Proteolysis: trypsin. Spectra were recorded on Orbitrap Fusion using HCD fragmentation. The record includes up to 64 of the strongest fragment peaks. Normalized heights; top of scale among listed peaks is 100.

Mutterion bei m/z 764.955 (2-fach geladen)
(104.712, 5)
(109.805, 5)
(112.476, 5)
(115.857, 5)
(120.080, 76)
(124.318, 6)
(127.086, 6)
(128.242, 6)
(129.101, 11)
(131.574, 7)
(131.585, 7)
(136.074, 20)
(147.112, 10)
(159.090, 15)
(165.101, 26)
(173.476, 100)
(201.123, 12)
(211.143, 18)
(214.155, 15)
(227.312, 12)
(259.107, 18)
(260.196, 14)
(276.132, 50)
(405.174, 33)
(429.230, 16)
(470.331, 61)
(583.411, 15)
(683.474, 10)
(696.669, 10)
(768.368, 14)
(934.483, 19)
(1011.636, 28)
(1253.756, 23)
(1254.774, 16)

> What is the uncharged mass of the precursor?
Neutral mass = 2 × (m/z − 1.00728) = 1527.895 Da.

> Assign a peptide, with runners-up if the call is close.
FQEITDIVLPLIK (prob. 99%)

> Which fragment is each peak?
120.08 (immonium F) | 470.33 (y4) | 276.13 (b2) | 405.17 (b3) | 1011.64 (y9) | 1253.76 (y11) | 211.14 (LP internal) | 259.11 (b2-NH3) | 429.23 (TDIV internal) | 583.41 (y5) | 260.20 (y2) | 129.10 (y1-H2O) | 147.11 (y1)